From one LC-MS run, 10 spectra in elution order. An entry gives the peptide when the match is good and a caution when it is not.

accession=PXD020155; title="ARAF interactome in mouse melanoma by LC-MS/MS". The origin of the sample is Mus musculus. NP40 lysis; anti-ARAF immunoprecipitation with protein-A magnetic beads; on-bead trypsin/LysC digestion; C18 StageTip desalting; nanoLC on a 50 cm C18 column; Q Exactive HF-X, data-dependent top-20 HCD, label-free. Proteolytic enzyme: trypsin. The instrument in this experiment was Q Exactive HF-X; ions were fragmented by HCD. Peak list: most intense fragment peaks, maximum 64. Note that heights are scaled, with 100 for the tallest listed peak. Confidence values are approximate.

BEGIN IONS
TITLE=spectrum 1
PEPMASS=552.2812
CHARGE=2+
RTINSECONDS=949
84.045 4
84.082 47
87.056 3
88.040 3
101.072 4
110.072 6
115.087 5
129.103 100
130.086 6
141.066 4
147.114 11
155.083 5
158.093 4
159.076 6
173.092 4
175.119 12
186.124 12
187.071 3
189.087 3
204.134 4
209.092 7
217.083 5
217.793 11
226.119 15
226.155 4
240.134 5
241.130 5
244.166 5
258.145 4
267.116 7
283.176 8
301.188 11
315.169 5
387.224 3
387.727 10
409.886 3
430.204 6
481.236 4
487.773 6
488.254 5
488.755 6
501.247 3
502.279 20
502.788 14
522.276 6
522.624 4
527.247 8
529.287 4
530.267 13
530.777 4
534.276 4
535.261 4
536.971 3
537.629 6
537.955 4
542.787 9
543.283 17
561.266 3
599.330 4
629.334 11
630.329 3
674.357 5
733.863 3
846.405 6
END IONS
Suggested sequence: TRGDLSQNGR
Confidence: strong
Modifications: none
Elemental formula: C42H74N18O17
Explained peaks:
b5	543.283
y1	175.119
y8	846.405
b4	430.204
b2-NH3	241.130
y6	674.357
immonium Q-NH3	84.045
immonium Q	101.072
y1-NH3	158.093
b6	630.329
y5	561.266
immonium D	88.040
immonium N	87.056

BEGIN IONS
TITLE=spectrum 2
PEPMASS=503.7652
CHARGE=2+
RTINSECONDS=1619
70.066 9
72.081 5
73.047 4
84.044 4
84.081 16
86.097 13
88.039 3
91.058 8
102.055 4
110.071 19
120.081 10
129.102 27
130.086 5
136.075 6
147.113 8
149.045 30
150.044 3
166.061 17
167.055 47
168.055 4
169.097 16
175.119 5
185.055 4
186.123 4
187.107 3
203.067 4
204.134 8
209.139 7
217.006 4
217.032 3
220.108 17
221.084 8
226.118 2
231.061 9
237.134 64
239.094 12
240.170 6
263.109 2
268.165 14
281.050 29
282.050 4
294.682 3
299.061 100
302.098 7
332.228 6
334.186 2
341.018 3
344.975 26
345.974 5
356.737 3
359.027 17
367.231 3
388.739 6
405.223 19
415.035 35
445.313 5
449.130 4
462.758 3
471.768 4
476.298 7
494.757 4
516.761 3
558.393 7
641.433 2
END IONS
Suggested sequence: DDAM(ox)LLKGK
Confidence: strong
Modifications: oxidation on M4
Elemental formula: C42H75N11O15S
Explained peaks:
y1-H2O	129.102
immonium K-NH3	84.081
immonium L/I	86.097
b2	231.061
y1	147.113
y2	204.134
b3	302.098
y5	558.393
y3	332.228
y7^2	388.739
y1-NH3	130.086
y4	445.313
a2	203.067
b4	449.130
y2-H2O	186.123
p-CH4SO^2	471.768
p-H2O^2	494.757
y7-CH4SO^2	356.737
y2-NH3	187.107
a1	88.039
y6-CH4SO	641.433

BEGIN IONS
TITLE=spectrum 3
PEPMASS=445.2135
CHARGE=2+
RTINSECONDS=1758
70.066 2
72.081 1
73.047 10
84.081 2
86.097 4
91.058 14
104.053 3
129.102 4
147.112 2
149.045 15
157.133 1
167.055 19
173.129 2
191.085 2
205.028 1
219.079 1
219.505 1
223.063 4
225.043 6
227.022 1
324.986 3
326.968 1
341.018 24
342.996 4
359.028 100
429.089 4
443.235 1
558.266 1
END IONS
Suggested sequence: MSLDGNPR
Confidence: strong
Modifications: none
Elemental formula: C35H60N12O13S
Explained peaks:
immonium L/I	86.097
immonium M	104.053
immonium P	70.066
a2	191.085
y5	558.266
y4	443.235
b2	219.079

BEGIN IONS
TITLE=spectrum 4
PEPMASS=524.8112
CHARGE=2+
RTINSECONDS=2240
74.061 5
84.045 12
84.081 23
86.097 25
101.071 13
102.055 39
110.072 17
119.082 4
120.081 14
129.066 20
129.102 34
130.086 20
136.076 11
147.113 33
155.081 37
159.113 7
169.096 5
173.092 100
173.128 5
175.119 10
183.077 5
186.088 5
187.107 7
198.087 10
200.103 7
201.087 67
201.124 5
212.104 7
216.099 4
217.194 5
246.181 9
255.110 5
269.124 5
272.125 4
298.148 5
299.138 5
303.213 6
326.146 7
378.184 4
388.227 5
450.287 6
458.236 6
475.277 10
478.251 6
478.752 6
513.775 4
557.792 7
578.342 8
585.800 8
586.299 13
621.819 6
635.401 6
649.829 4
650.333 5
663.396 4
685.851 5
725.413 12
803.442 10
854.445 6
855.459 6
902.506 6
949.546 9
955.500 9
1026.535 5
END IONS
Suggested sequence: VSELRAFVK
Confidence: strong
Modifications: none
Elemental formula: C48H81N13O13
Explained peaks:
immonium E	102.055
y1-H2O	129.102
y1	147.113
immonium L/I	86.097
immonium K-NH3	84.081
y1-NH3	130.086
immonium F	120.081
immonium E-H2O	84.045
b7	803.442
y8^2	475.277
y2	246.181
y8	949.546
a2	159.113
b2	187.107
b8	902.506
b2-H2O	169.096

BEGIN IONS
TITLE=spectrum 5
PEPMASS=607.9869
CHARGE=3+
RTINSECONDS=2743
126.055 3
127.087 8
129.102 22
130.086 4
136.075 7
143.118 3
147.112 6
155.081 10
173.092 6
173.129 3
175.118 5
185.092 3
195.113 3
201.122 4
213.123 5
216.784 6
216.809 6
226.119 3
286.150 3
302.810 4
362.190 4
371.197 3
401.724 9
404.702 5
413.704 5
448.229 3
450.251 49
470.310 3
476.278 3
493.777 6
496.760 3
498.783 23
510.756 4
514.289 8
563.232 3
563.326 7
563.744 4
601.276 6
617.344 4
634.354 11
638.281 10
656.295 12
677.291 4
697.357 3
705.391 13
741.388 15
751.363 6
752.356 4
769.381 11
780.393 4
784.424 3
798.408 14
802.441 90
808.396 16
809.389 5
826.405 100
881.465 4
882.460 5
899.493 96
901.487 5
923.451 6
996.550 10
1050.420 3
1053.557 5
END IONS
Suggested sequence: EREGPSLGPPPAASTLSR
Confidence: very strong
Modifications: none
Elemental formula: C77H128N24O27
Explained peaks:
b8	826.405
y9	899.493
y8	802.441
y9^2	450.251
y10^2	498.783
b8-H2O	808.396
a7	741.388
a8	798.408
y7	705.391
b6	656.295
y6	634.354
b7	769.381
y10	996.550
internal GP	155.081
b6-H2O	638.281
y8^2	401.724
internal GP-CO	127.087
b7-H2O	751.363
b9	923.451
b8-H2O^2	404.702
b8^2	413.704
b8-NH3	809.389
y11	1053.557
y1	175.118
y9-NH3	882.460
b10^2	510.756
b7-NH3	752.356
internal SL	201.122
y4	476.278
internal SL-CO	173.129
y8-H2O	784.424
internal PS	185.092
b2	286.150
internal PP	195.113

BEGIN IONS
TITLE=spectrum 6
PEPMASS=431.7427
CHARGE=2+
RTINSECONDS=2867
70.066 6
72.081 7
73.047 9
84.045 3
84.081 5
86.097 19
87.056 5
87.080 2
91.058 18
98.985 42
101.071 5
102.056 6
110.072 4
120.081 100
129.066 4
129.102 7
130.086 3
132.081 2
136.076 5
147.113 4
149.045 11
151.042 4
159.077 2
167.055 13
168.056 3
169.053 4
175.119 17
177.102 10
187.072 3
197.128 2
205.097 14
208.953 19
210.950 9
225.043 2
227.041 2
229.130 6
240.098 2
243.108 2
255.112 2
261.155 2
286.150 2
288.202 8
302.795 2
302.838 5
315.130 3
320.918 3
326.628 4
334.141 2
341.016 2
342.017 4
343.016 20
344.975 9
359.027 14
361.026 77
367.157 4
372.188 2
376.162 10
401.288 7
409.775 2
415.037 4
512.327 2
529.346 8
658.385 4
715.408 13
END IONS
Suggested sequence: FGEQILR
Confidence: very strong
Modifications: none
Elemental formula: C39H63N11O11
Explained peaks:
immonium F	120.081
immonium L/I	86.097
y1	175.119
b2	205.097
y6	715.408
a2	177.102
y4	529.346
y2	288.202
y3	401.288
immonium E	102.056
immonium Q	101.071
y5	658.385
immonium E-H2O	84.045
internal GEQ	315.130
y4-NH3	512.327
b3	334.141

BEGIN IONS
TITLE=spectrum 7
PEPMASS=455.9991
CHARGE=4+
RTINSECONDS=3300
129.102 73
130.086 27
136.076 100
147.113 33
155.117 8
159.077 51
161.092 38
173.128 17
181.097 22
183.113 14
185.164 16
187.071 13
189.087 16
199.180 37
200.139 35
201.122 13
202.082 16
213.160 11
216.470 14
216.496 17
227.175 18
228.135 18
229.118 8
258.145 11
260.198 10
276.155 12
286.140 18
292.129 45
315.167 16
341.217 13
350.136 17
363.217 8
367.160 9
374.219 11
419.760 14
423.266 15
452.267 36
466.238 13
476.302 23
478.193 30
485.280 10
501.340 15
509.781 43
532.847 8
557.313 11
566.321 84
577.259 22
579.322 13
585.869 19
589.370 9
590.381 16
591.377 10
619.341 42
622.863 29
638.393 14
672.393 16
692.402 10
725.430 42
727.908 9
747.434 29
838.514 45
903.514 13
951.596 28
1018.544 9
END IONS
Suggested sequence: DAYQVILDGVKGGTKEK
Confidence: very strong
Modifications: none
Elemental formula: C80H133N21O27
Explained peaks:
immonium Y	136.076
y11^2	566.321
y1-H2O	129.102
a2	159.077
internal YQ	292.129
y10^2	509.781
y6	619.341
internal IL-CO	199.180
y9^2	452.267
internal QV-CO	200.139
y1	147.113
b4	478.193
y12^2	622.863
y7	747.434
y1-NH3	130.086
b5	577.259
internal LDG	286.140
internal IL	227.175
internal QV	228.135
b3	350.136
internal VI-CO	185.164
y13^2	672.393
b2	187.071
internal QVI	341.217
internal LD-CO	201.122
y2	276.155
y2-H2O	258.145
y11-H2O^2	557.313
internal VI	213.160
y7^2	374.219
y10	1018.544
y14-NH3^2	727.908
internal LD	229.118
Probably mixed in: TSNLLLSHAGILK (3+), giving b2 189.087, y2 260.198, y5 501.340, y7 725.430, y8 838.514, y9 951.596

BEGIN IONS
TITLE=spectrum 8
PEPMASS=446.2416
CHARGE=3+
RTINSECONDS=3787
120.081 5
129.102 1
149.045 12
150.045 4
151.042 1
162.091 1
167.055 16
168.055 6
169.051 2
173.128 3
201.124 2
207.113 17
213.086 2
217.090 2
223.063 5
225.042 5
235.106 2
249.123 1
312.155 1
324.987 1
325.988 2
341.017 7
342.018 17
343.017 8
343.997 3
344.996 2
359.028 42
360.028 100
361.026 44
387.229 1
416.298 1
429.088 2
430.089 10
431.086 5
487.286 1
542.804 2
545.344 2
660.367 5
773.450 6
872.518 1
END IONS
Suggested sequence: SFETVLDEIRK
Confidence: strong
Modifications: none
Elemental formula: C59H97N15O20
Explained peaks:
a2	207.113
y6	773.450
y5	660.367
immonium F	120.081
y4	545.344
y9-H2O^2	542.804
b2	235.106
y3	416.298
y6^2	387.229
y8^2	487.286
y7	872.518
y1-H2O	129.102

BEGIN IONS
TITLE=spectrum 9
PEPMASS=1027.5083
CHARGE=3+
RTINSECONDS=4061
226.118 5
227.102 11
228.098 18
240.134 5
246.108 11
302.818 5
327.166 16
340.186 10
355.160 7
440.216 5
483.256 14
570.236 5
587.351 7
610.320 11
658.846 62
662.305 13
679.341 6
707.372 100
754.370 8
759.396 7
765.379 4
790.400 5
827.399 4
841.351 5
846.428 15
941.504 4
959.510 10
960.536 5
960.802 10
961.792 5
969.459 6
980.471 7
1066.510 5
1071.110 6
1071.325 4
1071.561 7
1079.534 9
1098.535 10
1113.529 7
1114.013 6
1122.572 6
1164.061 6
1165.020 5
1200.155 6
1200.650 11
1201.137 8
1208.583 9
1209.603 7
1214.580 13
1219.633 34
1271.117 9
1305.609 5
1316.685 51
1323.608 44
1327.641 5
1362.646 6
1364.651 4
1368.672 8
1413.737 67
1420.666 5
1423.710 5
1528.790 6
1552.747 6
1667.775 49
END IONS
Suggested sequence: SASVPQEKPSSPEVEDPPPYLSGDELLGR
Confidence: strong
Modifications: none
Elemental formula: C134H210N34O49
Explained peaks:
y13^2	707.372
y13	1413.737
y12^2	658.846
y12	1316.685
b16	1667.775
y11	1219.633
b3-H2O	228.098
b4-H2O	327.166
y8	846.428
internal PQEK	483.256
b3	246.108
y11^2	610.320
internal PE	227.102
b11	1098.535
y9	959.510
y5	587.351
y7	759.396
internal PQE	355.160
y10	1122.572
b15	1552.747
b14	1423.710
internal PQ	226.118
y9-H2O	941.504

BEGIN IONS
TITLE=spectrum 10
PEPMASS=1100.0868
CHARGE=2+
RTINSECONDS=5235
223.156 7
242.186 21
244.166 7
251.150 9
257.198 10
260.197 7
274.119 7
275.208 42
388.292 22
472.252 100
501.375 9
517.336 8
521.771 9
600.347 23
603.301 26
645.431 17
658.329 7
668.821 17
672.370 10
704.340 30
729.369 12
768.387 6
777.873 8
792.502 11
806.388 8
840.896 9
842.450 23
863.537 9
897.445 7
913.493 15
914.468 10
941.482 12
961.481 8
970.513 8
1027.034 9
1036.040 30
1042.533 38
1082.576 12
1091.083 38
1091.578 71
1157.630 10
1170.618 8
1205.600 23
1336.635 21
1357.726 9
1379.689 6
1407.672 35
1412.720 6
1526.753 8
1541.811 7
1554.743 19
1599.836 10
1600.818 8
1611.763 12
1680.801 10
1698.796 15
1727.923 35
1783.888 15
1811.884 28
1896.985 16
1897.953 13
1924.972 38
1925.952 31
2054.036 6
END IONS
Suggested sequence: unknown